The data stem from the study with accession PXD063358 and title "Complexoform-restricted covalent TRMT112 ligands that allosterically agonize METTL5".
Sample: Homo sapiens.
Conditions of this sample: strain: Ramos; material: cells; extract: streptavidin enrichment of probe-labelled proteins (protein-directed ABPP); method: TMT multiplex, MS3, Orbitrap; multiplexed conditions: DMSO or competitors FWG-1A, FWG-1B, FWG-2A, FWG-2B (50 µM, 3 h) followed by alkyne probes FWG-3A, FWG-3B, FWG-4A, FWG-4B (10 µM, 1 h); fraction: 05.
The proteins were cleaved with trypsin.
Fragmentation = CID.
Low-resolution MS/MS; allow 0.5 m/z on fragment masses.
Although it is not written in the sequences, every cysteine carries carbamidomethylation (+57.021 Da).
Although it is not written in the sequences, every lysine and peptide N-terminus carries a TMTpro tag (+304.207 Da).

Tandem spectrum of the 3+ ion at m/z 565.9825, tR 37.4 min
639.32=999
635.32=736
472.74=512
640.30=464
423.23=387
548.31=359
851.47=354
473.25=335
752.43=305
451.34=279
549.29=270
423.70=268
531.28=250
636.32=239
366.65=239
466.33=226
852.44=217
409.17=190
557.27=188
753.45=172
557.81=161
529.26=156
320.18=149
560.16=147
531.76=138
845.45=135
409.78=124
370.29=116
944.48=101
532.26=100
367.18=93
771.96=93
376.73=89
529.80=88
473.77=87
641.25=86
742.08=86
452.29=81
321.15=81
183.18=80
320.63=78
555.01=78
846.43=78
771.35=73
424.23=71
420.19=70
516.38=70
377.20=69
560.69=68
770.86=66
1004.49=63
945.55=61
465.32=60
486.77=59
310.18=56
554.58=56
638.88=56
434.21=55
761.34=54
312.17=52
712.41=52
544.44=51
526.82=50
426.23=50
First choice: DSQPIVLPTEHR [high, 99%]
Modifications: only the fixed ones
Chemical formula: C68[13C]7H123N19[15N]2O23
Calculated monoisotopic mass: 1694.9276 Da
Precursor mass error: -1.2 ppm
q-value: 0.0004
From protein: E3 ubiquitin-protein ligase RNF144B (RNF144B, Q7Z419)
Protein's organism: Homo sapiens
Observed mass: 1694.926 Da
Residues whose order the peaks leave open: S2-Q3, P4-I5, P8-E10
Marked peaks:
639.32=999 (y5)
635.32=736 (b3)
472.74=512 (b6^2+)
640.30=464 (y5 iso1)
423.23=387 (b5^2+ or y3-H2O)
548.31=359 (?)
851.47=354 (y7)
473.25=335 (?)
752.43=305 (y6)
451.34=279 (?)
549.29=270 (?)
423.70=268 (?)
531.28=250 (y9^2+)
636.32=239 (b3 iso1)
366.65=239 (?)
466.33=226 (?)
852.44=217 (y7 iso1)
409.17=190 (?)
557.27=188 (?)
753.45=172 (y6 iso1)
557.81=161 (?)
529.26=156 (b7^2+)
320.18=149 (y5^2+)
560.16=147 (precursor-H2O^3+)
531.76=138 (?)
845.45=135 (b5)
409.78=124 (?)
370.29=116 (?)
944.48=101 (b6)
532.26=100 (?)
367.18=93 (?)
771.96=93 (?)
376.73=89 (y6^2+)
529.80=88 (?)
473.77=87 (?)
641.25=86 (?)
742.08=86 (?)
452.29=81 (?)
321.15=81 (?)
183.18=80 (?)
320.63=78 (?)
555.01=78 (?)
846.43=78 (b5 iso1)
771.35=73 (?)
424.23=71 (?)
420.19=70 (b1)
516.38=70 (?)
377.20=69 (?)
560.69=68 (?)
770.86=66 (?)
1004.49=63 (?)
945.55=61 (b6 iso1)
465.32=60 (?)
486.77=59 (?)
310.18=56 (?)
554.58=56 (?)
638.88=56 (y11^2+)
434.21=55 (?)
761.34=54 (b11^2+)
312.17=52 (y2)
712.41=52 (?)
544.44=51 (?)
526.82=50 (?)
426.23=50 (?)